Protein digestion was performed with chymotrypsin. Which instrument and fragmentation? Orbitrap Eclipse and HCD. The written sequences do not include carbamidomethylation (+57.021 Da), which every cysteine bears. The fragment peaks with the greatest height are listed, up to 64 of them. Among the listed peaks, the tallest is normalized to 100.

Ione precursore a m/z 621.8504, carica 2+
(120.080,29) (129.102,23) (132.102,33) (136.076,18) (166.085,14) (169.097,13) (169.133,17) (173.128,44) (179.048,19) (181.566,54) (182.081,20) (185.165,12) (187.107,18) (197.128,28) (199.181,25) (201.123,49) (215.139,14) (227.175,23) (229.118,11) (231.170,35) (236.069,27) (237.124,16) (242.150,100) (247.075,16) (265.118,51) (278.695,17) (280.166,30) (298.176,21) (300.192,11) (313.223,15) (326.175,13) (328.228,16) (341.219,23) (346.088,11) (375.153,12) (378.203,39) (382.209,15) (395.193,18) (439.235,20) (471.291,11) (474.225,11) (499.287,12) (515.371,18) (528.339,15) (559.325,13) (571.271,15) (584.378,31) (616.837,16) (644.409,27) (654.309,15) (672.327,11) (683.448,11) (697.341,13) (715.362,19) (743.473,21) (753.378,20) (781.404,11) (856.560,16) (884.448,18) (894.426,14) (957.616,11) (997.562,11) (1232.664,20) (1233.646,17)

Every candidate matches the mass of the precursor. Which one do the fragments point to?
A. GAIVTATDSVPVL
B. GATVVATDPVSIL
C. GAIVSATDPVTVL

C, peptide GAIVSATDPVTVL.

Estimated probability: 99%
Ions assigned: 132.102: y(1)+, 231.170: y(2)+, 242.150: b(3)+, 313.223: a(4)+, 341.219: b(4)+, 499.287: b(6)+, 528.339: y(5)+, 715.362: b(8)+
Apparently also in the isolation window: KKDVIVQDDDVDCTLVEKRVL, 4+, precursor 622.58. Ions: 471.291: b(4)+, 584.378: b(5)+, 644.409: y(5)+, 683.448: b(6)+, 743.473: y(6)+, 856.560: y(7)+, 1232.664: y(10)+